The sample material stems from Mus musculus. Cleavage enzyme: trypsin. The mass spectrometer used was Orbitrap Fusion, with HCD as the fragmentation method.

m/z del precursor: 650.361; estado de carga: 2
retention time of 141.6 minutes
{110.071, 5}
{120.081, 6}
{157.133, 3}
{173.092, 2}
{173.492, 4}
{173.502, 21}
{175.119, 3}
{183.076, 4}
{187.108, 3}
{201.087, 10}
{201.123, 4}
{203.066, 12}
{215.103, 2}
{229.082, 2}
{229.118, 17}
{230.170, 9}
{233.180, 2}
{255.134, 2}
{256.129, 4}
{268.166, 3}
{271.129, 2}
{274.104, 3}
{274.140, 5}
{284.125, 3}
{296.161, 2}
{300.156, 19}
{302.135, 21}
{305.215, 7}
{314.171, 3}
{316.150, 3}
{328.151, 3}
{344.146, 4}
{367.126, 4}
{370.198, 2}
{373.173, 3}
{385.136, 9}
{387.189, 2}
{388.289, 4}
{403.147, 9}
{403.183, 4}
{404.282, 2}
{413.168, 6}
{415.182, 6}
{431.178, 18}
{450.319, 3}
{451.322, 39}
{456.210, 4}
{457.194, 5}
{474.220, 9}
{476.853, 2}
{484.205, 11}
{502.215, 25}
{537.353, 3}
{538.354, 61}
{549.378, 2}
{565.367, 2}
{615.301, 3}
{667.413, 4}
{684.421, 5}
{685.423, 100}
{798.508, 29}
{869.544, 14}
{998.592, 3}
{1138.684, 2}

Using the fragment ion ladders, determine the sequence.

The precursor sits at m/z 650.361 with charge 2+, so the neutral mass is 1298.707 Da.

Take water plus a proton (19.018) as the start and read the y series from the C-terminus:
y1 451.322: +432.304 = K(+304.21)
y2 538.354: +87.032 = S
y3 685.423: +147.069 = F
y4 798.508: +113.085 = L/I
y5 869.544: +71.036 = A
y6 998.592: +129.048 = E
Final y -> MH+: 301.12 = a gap, perhaps D + W

In the b series, reading runs from the N-terminus and begins at a proton (1.007):
b2 203.066: +202.059 = a gap, perhaps A + M, or D + S
b3 302.135: +99.069 = V
b4 431.178: +129.043 = E
b5 502.215: +71.037 = A
b6 615.301: +113.086 = L/I
Spacing between the final b ion and MH+ minus water: 666.40 = a stretch that the mass alone does not identify

Partial sequence: (202.059 Da)VEALFSK(tmtpro). I and L are not distinguished.

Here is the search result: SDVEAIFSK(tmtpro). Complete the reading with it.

- SD: calculated 202.059, observed 202.059
Total: 1298.704 Da calculated, 1298.707 Da from the precursor.

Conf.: 99%
Ions assigned:
120.081 → imm. F
173.092 → EA-CO internal
183.076 → EA-H2O internal
187.108 → DV-CO internal
201.087 → EA internal
201.123 → VE-CO internal
203.066 → b2
215.103 → DV internal
229.118 → VE internal
274.140 → a3
284.125 → b3-H2O
296.161 → EAI-H2O internal
300.156 → VEA internal
302.135 → b3
305.215 → tag ion
314.171 → EAI internal
344.146 → DVE internal
403.183 → a4
413.168 → b4-H2O
415.182 → DVEA internal
431.178 → b4
451.322 → y1
474.220 → a5
484.205 → b5-H2O
502.215 → b5
538.354 → y2
615.301 → b6
667.413 → y3-H2O
685.423 → y3
798.508 → y4
869.544 → y5
998.592 → y6